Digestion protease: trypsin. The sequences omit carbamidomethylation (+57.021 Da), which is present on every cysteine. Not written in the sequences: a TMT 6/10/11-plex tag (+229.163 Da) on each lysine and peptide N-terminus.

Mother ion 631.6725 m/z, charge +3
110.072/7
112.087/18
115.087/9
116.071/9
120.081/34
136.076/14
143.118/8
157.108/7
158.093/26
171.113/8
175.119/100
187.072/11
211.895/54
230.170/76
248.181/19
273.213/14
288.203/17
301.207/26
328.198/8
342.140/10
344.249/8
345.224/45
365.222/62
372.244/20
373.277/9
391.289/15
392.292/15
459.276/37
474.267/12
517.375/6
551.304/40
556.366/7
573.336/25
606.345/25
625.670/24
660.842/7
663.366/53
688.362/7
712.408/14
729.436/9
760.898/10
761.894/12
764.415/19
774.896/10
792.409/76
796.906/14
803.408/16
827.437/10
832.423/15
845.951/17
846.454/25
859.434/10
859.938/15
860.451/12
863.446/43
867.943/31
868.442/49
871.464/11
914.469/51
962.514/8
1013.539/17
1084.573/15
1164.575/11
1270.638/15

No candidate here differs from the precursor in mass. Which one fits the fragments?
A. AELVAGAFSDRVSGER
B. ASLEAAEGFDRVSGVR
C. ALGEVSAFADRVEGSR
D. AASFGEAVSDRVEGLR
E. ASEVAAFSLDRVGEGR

D, sequence AASFGEAVSDRVEGLR.

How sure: 99%
Assignments: y1 (175.119) | y2 (288.203) | y3 (345.224) | y4 (474.267) | y5 (573.336) | y6 (729.436) | y6^2 (365.222) | y10^2 (551.304) | y15^2 (796.906) | b1 (301.207) | b2 (372.244) | b3 (459.276) | b4 (606.345) | b5 (663.366) | b6 (792.409) | b7 (863.446) | b8 (962.514) | b10 (1164.575) | b11^2 (660.842) | b13^2 (774.896) | b14^2 (803.408) | y1-H2O (157.108) | y1-NH3 (158.093) | y3-NH3 (328.198) | y6-NH3 (712.408) | y7-NH3 (827.437) | y8-NH3 (914.469) | y9-NH3 (1013.539) | y10-NH3 (1084.573) | y12-NH3 (1270.638) | a1 (273.213) | a2 (344.249) | a6 (764.415) | precursor-H2O^3 (625.670) | internal AV-CO (143.118) | internal AV (171.113) | internal GE (187.072) | imm. R-NH3 (112.087) | imm. F (120.081) | whole tag (230.170)